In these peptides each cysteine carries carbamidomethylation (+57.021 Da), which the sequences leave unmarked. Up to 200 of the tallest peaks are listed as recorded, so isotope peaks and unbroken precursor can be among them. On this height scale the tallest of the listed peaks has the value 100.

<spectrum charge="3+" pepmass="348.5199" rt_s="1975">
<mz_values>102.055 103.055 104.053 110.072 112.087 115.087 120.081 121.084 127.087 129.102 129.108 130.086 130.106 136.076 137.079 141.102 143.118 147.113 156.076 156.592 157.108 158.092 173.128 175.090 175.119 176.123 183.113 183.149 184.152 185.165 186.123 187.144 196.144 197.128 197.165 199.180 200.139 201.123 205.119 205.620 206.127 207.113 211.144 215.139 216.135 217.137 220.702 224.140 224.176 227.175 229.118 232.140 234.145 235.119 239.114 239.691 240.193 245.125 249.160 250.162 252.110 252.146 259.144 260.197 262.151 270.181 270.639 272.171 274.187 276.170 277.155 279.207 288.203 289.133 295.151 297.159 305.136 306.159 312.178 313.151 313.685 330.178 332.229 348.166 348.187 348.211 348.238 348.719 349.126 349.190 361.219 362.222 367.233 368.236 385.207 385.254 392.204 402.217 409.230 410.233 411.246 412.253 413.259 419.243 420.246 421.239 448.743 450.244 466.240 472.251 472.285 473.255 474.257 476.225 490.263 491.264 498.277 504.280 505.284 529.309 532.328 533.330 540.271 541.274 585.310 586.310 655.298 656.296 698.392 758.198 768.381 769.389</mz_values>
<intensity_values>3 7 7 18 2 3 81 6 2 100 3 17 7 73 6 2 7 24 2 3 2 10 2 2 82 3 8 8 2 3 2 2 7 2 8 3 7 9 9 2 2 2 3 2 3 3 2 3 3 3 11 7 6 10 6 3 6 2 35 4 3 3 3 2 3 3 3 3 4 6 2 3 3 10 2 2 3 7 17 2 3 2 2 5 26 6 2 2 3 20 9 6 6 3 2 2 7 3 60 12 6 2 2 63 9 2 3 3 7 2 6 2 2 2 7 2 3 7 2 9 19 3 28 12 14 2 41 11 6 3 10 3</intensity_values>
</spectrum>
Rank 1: FKIDMPHR
Reliability: secure, 99%
Lower-ranked matches: -
Elemental formula: C47H74N14O11S
Calculated monoisotopic mass: 1042.5382 Da
Error: -0.3 ppm
Share of listed intensity explained: 37%
Assignments:
imm M	104.053
imm H	110.072
imm R-17	112.087
imm F	120.081
imm F iso1	121.084
y2^2	156.592
y1-18	157.108
y1-17	158.092
y1	175.119
y1 iso1	176.123
b3-18^2	186.123
y3^2	205.119
y3^2 iso1	205.620
b2-17	259.144
y4^2	270.639
b2	276.170
y2-17	295.151
y2	312.178
y3-17	392.204
y3	409.230
y3 iso1	410.233
y7^2	448.743
b4	504.280
b4 iso1	505.284
y4	540.271
y4 iso1	541.274
y5	655.298
y5 iso1	656.296
y6	768.381
y6 iso1	769.389

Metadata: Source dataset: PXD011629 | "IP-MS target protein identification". Antibody cross-linked to CNBr-activated Sepharose 4B, pull-down from membrane or nuclear extracts; target band excised from Coomassie-stained SDS-PAGE, in-gel digested; LC-MS/MS on Q Exactive or LTQ Orbitrap Velos. Experimental condition: material: SDS-PAGE gel band of immunoprecipitate; treatment: immunoprecipitation with monoclonal antibody; extract: antibody pull-down, in-gel digest. enzyme=trypsin. Fragmentation mode: HCD.